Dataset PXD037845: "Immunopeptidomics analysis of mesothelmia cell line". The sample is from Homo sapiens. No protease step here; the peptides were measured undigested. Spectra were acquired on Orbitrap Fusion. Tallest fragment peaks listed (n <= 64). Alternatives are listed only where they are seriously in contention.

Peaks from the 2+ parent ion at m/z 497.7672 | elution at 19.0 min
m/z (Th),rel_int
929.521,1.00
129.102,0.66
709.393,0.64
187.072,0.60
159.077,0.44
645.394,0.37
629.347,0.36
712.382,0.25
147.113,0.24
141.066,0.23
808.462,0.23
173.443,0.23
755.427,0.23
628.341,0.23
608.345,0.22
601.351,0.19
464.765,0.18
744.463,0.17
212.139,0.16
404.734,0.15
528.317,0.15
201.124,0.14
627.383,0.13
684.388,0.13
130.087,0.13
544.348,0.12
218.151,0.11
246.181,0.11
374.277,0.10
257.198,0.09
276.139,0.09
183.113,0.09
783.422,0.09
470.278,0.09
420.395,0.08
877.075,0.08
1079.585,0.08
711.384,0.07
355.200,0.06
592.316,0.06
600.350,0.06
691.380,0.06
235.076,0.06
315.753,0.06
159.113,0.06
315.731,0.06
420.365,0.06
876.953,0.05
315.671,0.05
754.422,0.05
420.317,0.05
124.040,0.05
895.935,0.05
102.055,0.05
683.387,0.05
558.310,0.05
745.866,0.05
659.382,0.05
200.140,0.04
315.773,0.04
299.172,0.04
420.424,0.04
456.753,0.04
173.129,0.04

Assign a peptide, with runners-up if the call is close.
GEVTSM[Oxidation]KKV
Assignment confidence: confident

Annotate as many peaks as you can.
{"y2": 246.181, "y3": 374.277, "y5": 608.345, "y6": 709.393, "y6^2": 355.200, "y7": 808.462, "y7^2": 404.734, "b2": 187.072, "y5-CH4SO": 544.348, "y6-CH4SO": 645.394, "y6-H2O": 691.380, "y7-CH4SO": 744.463, "a2": 159.077, "immonium E": 102.055}

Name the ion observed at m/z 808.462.
m/z 808.462 is y7: the last 7 residues (VTSMKKV), charge 1+.

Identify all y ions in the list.
y2, y3, y5, y6 and y7.